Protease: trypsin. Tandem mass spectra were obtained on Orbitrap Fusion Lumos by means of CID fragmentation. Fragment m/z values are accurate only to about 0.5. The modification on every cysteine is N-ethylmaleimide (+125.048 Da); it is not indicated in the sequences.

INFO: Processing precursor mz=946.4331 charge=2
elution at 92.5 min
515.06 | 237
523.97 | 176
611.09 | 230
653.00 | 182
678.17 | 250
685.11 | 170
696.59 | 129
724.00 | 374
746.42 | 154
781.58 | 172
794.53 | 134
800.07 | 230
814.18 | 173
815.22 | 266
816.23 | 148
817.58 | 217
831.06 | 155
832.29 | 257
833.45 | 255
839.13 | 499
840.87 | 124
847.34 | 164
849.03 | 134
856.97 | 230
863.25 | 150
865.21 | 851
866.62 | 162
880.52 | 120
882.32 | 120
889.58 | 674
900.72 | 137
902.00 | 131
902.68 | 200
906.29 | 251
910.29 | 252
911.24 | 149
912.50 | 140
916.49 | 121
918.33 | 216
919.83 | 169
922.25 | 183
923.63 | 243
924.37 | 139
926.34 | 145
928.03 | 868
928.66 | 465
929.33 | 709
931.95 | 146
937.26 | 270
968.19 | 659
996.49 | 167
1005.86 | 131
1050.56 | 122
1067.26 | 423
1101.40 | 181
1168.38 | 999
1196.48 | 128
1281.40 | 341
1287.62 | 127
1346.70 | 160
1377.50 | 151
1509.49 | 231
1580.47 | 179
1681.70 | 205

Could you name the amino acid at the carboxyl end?
That is arginine (R).

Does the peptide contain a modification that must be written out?
Nope.

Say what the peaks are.
y4: 523.97
y5: 653.00
y6: 724.00
y7: 839.13
y8: 968.19
y9: 1067.26
y11: 1281.40
y12: 1509.49
y13: 1580.47
y14: 1681.70
y15²⁺: 889.58
b5: 611.09
b8: 924.37
b8-H2O: 906.29
y10 or b10: 1168.38
precursor-H2O²⁺: 937.26

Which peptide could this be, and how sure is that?
- IPTACITVEDAEMMSR: secure, 99%

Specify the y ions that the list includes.
y4, y5, y6, y7, y8, y9, y11, y12, y13, y14 and y15.